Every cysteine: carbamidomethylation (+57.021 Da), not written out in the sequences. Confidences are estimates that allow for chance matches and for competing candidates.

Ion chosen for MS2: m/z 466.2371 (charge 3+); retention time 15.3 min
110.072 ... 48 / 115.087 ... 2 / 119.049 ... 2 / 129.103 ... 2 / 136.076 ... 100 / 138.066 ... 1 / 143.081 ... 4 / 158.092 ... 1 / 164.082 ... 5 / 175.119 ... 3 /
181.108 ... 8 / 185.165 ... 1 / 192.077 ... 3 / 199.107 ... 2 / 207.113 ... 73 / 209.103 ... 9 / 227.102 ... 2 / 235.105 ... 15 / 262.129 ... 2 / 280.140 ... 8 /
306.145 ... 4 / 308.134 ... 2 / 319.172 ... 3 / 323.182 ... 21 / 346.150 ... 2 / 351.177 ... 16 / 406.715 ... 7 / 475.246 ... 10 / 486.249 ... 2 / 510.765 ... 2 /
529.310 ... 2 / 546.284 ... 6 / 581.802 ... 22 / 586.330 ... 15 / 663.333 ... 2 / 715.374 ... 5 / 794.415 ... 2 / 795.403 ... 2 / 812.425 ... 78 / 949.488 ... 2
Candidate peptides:
1. AYAAAHPEGPISGR (99%)
Mods: none | Theoretical neutral mass: 1395.6895 Da | Mass error: -0.0 ppm | Bonds covered: 11 of 13 | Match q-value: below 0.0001 | Protein match: Metal-dependent hydrolase (CCNA_00695, A0A0H3C7L1) | Position in protein: 115-128 | Species: Caulobacter vibrioides | Precursor neutral mass: 1395.689 Da | Order taken from the database: P10-I11, S12-G13
Assigned peaks:
136.076 Imm-Y
812.425 y8
207.113 a2
110.072 Imm-H
581.802 y12^2
351.177 internal-AAAH
235.105 b2
586.330 y6
475.246 y9^2
209.103 internal-AH
181.108 internal-AH-28
280.140 internal-AAH
406.715 y8^2
546.284 y11^2
715.374 y7
306.145 b3
143.081 internal-AA
319.172 y3
175.119 y1
794.415 y8-18
795.403 y8-17
227.102 internal-PE
663.333 y13^2
949.488 y9
529.310 y5
199.107 internal-PE-28
115.087 internal-AA-28
510.765 y10^2
158.092 y1-17

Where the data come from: The material is from Caulobacter vibrioides. Recorded for this sample: strain: NA1000 derivative; material: cells; extract: anti-FLAG co-immunoprecipitation after formaldehyde crosslinking. Proteins were cut into peptides with trypsin. Precursors were fragmented using HCD; instrument: Q Exactive Plus.